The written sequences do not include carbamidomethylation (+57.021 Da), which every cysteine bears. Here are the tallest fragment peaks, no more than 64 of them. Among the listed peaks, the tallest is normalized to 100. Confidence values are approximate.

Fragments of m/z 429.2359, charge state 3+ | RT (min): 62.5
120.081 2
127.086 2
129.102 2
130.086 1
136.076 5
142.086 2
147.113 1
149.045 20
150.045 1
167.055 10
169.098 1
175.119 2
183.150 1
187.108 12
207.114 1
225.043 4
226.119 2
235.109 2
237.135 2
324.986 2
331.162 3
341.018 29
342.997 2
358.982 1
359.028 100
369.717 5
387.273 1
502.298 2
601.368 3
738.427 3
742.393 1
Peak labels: imm(Y) = 136.076 | y1 = 175.119 | a2 = 187.108 | y6++ = 369.717 | y3 = 387.273 | y4 = 502.298 | y5 = 601.368 | y6 = 738.427
Interpretation: DVYAVHVDLVR
Reliability: 90%
Elemental formula: C58H92N16O17; Theoretical neutral mass: 1284.6826 Da; Precursor error: +2.5 ppm; Protein match: 5-methyltetrahydropteroyltriglutamate--homocysteine S-methyltransferase (MET6, A0ABP0AKT7); Neutral mass: 1284.686 Da; Residues whose order the peaks leave open: D1-V5, L9-V10

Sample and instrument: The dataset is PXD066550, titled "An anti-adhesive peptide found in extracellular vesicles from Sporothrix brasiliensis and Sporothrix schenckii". Species of origin: Sporothrix sp. Digestion of the proteins employed trypsin. Data were collected with HCD fragmentation on Orbitrap Exploris 480.